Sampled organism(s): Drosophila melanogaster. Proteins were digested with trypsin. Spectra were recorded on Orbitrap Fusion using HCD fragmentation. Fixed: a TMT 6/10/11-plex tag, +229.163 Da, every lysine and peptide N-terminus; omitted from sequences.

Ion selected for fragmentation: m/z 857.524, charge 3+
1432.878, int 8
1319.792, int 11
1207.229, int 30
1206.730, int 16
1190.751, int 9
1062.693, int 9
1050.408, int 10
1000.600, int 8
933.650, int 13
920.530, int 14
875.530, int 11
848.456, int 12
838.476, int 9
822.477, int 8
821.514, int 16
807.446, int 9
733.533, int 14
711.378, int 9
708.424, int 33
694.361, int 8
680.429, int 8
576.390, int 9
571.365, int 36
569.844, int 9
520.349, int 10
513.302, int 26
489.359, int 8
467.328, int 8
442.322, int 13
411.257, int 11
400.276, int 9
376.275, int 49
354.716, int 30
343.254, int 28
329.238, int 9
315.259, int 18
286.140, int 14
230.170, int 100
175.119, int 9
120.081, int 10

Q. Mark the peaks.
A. y1 = 376.275 | y2 = 733.533 | y4 = 933.650 | y4(2+) = 467.328 | y5 = 1062.693 | y6 = 1190.751 | y7 = 1319.792 | y8 = 1432.878 | y11(2+) = 875.530 | y13(2+) = 1000.600 | b1 = 343.254 | b2 = 442.322 | b3 = 571.365 | b4 = 708.424 | b4(2+) = 354.716 | b5 = 821.514 | b5(2+) = 411.257 | b7(2+) = 513.302 | b8(2+) = 569.844 | a1 = 315.259 | a4 = 680.429 | imm. F = 120.081 | tag ion = 230.170

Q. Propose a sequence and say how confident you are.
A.
1. IVEHLFGLLEQESIKK: 99%